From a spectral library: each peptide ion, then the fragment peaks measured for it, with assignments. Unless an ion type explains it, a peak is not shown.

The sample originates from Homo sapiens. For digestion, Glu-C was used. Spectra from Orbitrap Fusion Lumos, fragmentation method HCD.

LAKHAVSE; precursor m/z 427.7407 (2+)
<pre>
    235.093: 100 "y2+"
    86.097: 86 "immonium L/I"
    148.061: 65 "y1+"
    521.320: 34 "b5+"
    157.134: 28 "a2+"
    620.389: 27 "b6+"
    217.082: 25 "y2-H2O+"
    741.390: 22 "y7+"
    670.353: 21 "y6+"
    209.104: 20 "internal HA"
    432.273: 20 "b4-H2O+"
    371.199: 15 "y7++"
    436.268: 15 "internal KHAV"
    308.172: 15 "internal HAV"
    185.129: 13 "b2+"
    542.258: 13 "y5+"
    130.050: 12 "y1-H2O+"
    102.055: 11 "immonium E"
    408.236: 9 "internal AKHA"
    592.394: 9 "a6+"
    337.199: 9 "internal AKH"
    354.214: 8 "b7++"
    110.072: 8 "immonium H"
    261.164: 7 "b5++"
    310.698: 6 "b6++"
    493.326: 6 "a5+"
    450.283: 5 "b4+"
    266.162: 5 "internal KH"
    84.045: 5 "immonium E-H2O"
    707.420: 5 "b7+"
    602.378: 4 "b6-H2O+"
    200.140: 4 "internal AK"
    187.108: 4 "internal VS"
    395.205: 4 "internal HAVS"
    723.380: 4 "y7-H2O+"
    84.081: 4 "immonium K-NH3"
    418.736: 3 "prec-H2O++"
    503.310: 3 "b5-H2O+"
    335.680: 3 "y6++"
    652.342: 3 "y6-H2O+"
</pre>
Match probability: 99%

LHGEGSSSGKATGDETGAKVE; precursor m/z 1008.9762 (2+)
<pre>
    251.150: 100 "b2+"
    884.407: 46 "y19++ isotope"
    1767.799: 39 "y19+ isotope"
    1000.472: 36 "prec-NH3++"
    935.450: 27 "b20++"
    822.369: 27 "b18++ isotope"
    375.224: 26 "y3+"
    883.904: 22 "y19++"
    1766.800: 20 "y19+"
    1581.737: 18 "y17+ isotope"
    308.172: 18 "b3+"
    223.155: 18 "a2+"
    437.214: 18 "b4+"
    821.870: 17 "b18++"
    1285.583: 17 "b14+ isotope"
    999.970: 16 "prec-H2O++"
    1643.731: 15 "b18+ isotope"
    1077.503: 15 "y11+"
    905.419: 14 "y9+"
    1284.578: 14 "b14+"
    733.373: 14 "y7+"
    952.434: 12 "y20++"
    1006.470: 12 "y10+"
    1414.624: 12 "b15+ isotope"
    941.449: 11 "b10+ isotope"
    940.450: 11 "b10+"
    581.268: 11 "b6+"
    1349.650: 11 "y14+"
    1580.729: 10 "y17+"
    1413.616: 10 "b15+"
    110.071: 9 "immonium H"
    1642.734: 9 "b18+"
    503.282: 9 "y5+"
    1262.618: 9 "y13+"
    715.361: 8 "y7-H2O+"
    993.471: 8 "b11-H2O+"
    604.330: 8 "y6+"
    926.443: 8 "b20-H2O++"
</pre>
Match probability: 99%

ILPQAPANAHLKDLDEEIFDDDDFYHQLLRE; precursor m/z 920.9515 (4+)
<pre>
    864.662: 100 "y29++++ isotope"
    864.913: 96 "y29++++ 2nd isotope"
    1053.830: 85 "y26+++ isotope"
    297.156: 69 "internal PQA"
    199.181: 63 "a2+"
    795.448: 40 "y6+"
    658.390: 33 "y5+"
    1053.497: 30 "y26+++"
    958.508: 26 "y7+"
    864.410: 25 "y29++++"
    1278.587: 22 "y20++ isotope"
    227.176: 21 "b2+"
    120.081: 21 "immonium F"
    530.331: 21 "y4+"
    1077.177: 20 "y27+++"
    856.881: 18 "y13++"
    1566.691: 17 "y12+ isotope"
    1712.752: 17 "y13+"
    398.229: 15 "y6++"
    1565.686: 15 "y12+"
    136.076: 15 "immonium Y"
    1450.661: 15 "y11+"
    668.322: 15 "y10++"
    913.429: 14 "y14++"
    1214.043: 13 "y19++"
    417.247: 13 "y3+"
    553.295: 13 "y8++"
    725.835: 12 "y11++"
    110.071: 12 "immonium H"
    1105.578: 12 "y8+"
    148.061: 12 "y1+"
    304.162: 10 "y2+"
    1278.080: 10 "y20++"
</pre>
Match probability: 99%

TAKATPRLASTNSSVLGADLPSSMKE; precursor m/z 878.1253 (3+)
<pre>
    1034.483: 100 "y10+"
    678.313: 74 "y6+"
    1147.567: 66 "y11+"
    684.867: 41 "b14-H2O++"
    791.398: 30 "y7+"
    693.872: 26 "b14++"
    743.406: 24 "b15++"
    734.401: 22 "b15-H2O++"
    977.461: 20 "y9+"
    1166.596: 16 "y23++"
    906.425: 16 "y8+"
    800.448: 15 "b16++ isotope"
    276.156: 15 "y2+"
    921.490: 15 "b19++"
    531.261: 14 "internal PSSMK"
    1131.578: 13 "y22++ isotope"
    372.225: 13 "b4+"
    1246.635: 12 "y12+"
    799.948: 11 "b16++"
    145.097: 11 "a2+"
    1485.803: 11 "b15+"
    650.355: 10 "b13++"
    357.177: 10 "internal LGAD"
    473.273: 9 "b5+"
    1080.552: 9 "y21++"
    606.839: 8 "b12++"
    173.092: 8 "b2+"
    494.229: 8 "y4+"
    1369.722: 8 "b14-H2O+ isotope"
    1368.723: 8 "b14-H2O+"
    828.458: 7 "b17++"
    1333.667: 7 "y13+"
    1386.733: 7 "b14+"
    978.030: 6 "b20++"
    1131.075: 6 "y22++"
    200.139: 6 "internal AK"
    641.852: 6 "b13-H2O++ isotope"
    1230.643: 6 "y24++"
    403.166: 6 "internal PSSM"
    641.352: 6 "b13-H2O++"
    1457.807: 5 "a15+"
    1212.666: 5 "b12+"
    407.195: 5 "y3+"
    790.944: 5 "b16-H2O++"
    354.214: 5 "b4-H2O+"
    863.975: 5 "b18++"
    910.548: 5 "b9+"
</pre>
Match probability: 99%